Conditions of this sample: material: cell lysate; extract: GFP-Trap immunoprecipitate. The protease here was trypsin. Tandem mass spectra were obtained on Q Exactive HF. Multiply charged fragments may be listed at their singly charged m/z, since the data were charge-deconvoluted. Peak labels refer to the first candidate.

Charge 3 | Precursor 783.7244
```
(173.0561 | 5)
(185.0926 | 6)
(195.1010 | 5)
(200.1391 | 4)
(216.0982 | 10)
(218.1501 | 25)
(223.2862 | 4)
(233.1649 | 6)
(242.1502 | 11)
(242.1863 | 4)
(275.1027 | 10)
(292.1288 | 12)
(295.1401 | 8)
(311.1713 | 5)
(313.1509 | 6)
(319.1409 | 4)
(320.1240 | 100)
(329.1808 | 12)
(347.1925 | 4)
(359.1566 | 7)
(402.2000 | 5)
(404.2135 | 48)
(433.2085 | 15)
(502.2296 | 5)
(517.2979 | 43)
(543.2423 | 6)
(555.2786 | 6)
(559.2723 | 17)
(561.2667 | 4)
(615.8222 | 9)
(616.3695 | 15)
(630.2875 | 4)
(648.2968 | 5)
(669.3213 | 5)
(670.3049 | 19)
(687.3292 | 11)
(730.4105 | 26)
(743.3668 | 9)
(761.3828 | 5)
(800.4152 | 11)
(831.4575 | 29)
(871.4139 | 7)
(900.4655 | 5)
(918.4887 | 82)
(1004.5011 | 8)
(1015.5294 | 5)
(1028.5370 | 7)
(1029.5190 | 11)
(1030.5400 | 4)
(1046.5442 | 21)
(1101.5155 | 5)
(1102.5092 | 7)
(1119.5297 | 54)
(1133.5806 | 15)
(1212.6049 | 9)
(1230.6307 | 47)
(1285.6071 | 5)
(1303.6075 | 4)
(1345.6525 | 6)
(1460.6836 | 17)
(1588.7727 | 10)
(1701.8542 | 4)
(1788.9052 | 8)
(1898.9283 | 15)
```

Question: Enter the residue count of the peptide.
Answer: 22 residues.

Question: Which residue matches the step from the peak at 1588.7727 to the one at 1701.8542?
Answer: A gap of 113.0815 fits leucine or isoleucine (L/I), residue mass 113.0841.

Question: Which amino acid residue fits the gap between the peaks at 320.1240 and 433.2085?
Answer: Measured gap 113.0845 versus residue mass 113.0841: a match to leucine or isoleucine (L/I).

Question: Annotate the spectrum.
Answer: 218.15: y2+ +AK; 347.19: y3+ +E; 404.21: y4+ +G; 517.30: y5+ +L; 616.37: y6+ +V; 730.41: y7+ +N; 831.46: y8+ +T; 918.49: y9+ +S; 1046.54: y10+ +Q; 1133.58: y11+ +S; 1230.63: y12+ +P; 615.82: y12++; 1345.65: y13+ +D; 1460.68: y14+ +D; 1588.77: y15+ +K; 1701.85: y16+ +L; 1788.91: y17+ +S; 1015.53: y19++ +IQ; 173.06: b2+ +N(+0.98)G; 320.12: b3+ +F; 433.21: b4+ +I; 561.27: b5+ +Q; 648.30: b6+ +S; 761.38: b7+ +L; 1004.50: b9+ +KD; 1119.53: b10+ +D; 1303.61: b12+ +PS; 200.14: y2-H2O+; 329.18: y3-H2O+; 1028.54: y10-H2O+; 1029.52: y10-NH3+; 1898.93: y18-H2O+; 630.29: b6-H2O+; 743.37: b7-H2O+; 1101.52: b10-H2O+; 1102.51: b10-NH3+; 1285.61: b12-H2O+; 292.13: a3+; 185.09: internal-PS; 216.10: internal-QS; 242.15: internal-IQ; 242.19: internal-LK; 295.14: internal-PSQ-H2O; 313.15: internal-PSQ; 359.16: internal-KDD; 402.20: internal-STNV

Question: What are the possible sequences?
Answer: N(+0.98)GFIQSLKDDPSQSTNVLGEAK (prob. 0.95)

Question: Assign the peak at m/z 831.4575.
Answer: The peak at m/z 831.4575 comes from y8+, that is, the last 8 residues (TNVLGEAK), charge 1+.

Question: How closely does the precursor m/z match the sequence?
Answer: +0.8 ppm, based on a calculated m/z of 783.7238.

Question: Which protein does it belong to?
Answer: Immunoglobulin G-binding protein A (spa, P38507, Staphylococcus aureus), residues 123 to 144.